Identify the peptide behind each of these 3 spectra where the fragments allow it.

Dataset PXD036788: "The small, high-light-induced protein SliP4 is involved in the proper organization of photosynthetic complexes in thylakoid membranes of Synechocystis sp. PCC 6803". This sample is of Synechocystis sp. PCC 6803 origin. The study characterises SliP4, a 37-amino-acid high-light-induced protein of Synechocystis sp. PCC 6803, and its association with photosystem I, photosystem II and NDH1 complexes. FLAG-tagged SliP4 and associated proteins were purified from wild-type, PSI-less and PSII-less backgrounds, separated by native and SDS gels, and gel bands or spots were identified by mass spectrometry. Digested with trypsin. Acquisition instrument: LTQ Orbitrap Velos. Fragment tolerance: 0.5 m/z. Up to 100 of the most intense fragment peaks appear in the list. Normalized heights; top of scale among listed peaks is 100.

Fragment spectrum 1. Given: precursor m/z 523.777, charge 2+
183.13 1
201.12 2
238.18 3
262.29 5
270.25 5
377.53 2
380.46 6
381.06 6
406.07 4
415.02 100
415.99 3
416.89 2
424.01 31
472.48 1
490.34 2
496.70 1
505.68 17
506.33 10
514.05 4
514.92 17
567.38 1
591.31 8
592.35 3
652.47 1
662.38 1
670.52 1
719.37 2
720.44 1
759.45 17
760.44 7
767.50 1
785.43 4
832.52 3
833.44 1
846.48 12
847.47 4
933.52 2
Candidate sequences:
- TGEIVGLSDR	speculative
Marked peaks:
  270.25 b3-H2O
  380.46 y7++
  490.34 y4
  514.92 parent-H2O++
  759.45 y7
  760.44 y7 iso1

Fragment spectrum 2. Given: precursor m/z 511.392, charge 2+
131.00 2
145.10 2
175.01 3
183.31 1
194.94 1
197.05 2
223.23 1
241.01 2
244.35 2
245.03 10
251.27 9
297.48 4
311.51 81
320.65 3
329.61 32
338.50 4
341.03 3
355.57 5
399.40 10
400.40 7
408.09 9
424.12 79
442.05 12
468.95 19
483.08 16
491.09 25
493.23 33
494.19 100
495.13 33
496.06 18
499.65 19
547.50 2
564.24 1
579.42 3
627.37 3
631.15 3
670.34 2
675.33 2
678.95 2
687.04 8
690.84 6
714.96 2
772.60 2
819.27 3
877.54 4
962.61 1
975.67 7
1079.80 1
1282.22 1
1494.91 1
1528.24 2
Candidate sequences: unidentified

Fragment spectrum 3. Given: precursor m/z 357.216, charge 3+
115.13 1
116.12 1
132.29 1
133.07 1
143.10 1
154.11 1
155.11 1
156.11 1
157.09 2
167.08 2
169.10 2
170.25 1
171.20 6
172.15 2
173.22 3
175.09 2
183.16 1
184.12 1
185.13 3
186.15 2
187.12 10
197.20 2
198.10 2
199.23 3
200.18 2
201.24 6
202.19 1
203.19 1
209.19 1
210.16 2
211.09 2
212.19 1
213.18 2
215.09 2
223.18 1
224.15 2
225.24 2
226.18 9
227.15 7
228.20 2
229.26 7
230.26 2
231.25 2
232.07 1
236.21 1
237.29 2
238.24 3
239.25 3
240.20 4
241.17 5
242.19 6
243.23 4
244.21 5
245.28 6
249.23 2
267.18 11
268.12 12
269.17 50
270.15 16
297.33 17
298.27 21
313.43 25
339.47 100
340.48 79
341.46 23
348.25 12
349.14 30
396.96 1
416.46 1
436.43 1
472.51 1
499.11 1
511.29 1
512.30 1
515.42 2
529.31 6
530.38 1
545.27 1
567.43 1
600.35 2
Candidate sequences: not identified